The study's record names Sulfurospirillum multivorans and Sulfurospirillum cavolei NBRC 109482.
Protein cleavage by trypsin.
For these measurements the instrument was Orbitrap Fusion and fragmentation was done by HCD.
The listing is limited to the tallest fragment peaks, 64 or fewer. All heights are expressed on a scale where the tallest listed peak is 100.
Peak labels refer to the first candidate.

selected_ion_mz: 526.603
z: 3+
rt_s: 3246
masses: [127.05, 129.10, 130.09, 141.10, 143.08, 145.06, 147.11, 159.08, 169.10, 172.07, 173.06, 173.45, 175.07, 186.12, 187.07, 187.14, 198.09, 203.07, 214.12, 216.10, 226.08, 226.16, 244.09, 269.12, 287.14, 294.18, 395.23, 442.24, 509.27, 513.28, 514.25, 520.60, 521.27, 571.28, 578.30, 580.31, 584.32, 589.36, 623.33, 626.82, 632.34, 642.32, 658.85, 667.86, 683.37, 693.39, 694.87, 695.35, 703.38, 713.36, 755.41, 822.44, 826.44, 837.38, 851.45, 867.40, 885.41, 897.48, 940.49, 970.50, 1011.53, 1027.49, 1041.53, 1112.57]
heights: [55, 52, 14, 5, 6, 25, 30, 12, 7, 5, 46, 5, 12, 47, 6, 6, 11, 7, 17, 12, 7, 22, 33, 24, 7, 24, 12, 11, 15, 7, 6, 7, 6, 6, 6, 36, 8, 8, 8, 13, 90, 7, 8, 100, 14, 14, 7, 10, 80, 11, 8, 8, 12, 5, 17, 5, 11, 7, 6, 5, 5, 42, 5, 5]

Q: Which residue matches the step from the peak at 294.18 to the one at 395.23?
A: The residue matching the gap of 101.05 is threonine (T), residue mass 101.05.

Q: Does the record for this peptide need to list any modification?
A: No, nothing to report.

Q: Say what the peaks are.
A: y1 +K 147.11 | y2 +F 294.18 | y3 +T 395.23 | y4 +N 509.27 | y5 +A 580.31 | y6 +L 693.39 | y7 +E 822.44 | y11^2+ 632.34 | y12^2+ +A 667.86 | y13^2+ +A 703.38 | b2 +GD 173.06 | b3 +A 244.09 | b9 885.41 | y1-H2O 129.10 | y1-NH3 130.09 | y12-H2O^2+ 658.85 | y13-NH3^2+ 694.87 | b3-H2O 226.08 | b9-H2O 867.40 | a2 145.06 | a3 216.10 | parent-H2O^3+ 520.60 | AA internal 143.08 | DA-CO internal 159.08 | DA internal 187.07 | ANT-H2O internal 269.12 | ANT internal 287.14 | GRLD internal 442.24

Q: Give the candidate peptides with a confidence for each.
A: GDAAGRLDELANTFK (confidence 99%)

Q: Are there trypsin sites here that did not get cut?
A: 1, after R6.

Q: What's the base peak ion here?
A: For m/z 667.86, the assignment is y12^2+: the last 12 residues (AGRLDELANTFK), charge 2+.

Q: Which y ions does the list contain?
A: y1, y2, y3, y4, y5, y6, y7, y11, y12 and y13.